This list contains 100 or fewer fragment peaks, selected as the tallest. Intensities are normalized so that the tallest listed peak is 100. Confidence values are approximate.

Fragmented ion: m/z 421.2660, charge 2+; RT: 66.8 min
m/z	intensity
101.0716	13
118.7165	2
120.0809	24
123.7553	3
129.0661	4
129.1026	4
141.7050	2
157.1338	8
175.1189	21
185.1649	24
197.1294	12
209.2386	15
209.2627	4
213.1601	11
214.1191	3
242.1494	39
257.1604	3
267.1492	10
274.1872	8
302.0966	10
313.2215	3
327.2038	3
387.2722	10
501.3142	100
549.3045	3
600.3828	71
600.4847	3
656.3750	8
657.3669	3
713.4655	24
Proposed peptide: GALVNLVR
Est. probability: 99%
Modified residues: none; Elemental formula: C37H68N12O10; Monoisotopic mass: 840.5181 Da; Matched intensity: 74%; Order not shown by the fragments: G1-A2
Interpreted peaks:
101.0716,a2
129.0661,b2
175.1189,y1
185.1649,internal LV-CO
213.1601,internal LV
214.1191,internal VN
242.1494,b3
257.1604,y2-NH3
274.1872,y2
327.2038,internal LVN
387.2722,y3
501.3142,y4
600.3828,y5
713.4655,y6

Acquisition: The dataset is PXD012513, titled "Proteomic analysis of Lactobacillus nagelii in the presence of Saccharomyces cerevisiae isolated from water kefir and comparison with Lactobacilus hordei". Label-free proteomics of water kefir lactic acid bacteria (Lactobacillus nagelii and Lactobacillus hordei) grown alone or in co-culture with Saccharomyces cerevisiae, to predict metabolic exchange between bacteria and yeast. Cultures were grown in water kefir medium for 10 h in triplicate; this dataset holds a single-culture L. hordei run. Recorded for this sample: organism: Liquorilactobacillus hordei; strain: TMW 1.1822; material: whole culture cells; treatment: none (single culture); time: 10 hour; medium: water kefir medium. Proteolytic enzyme: trypsin. Setup: Q Exactive HF, HCD.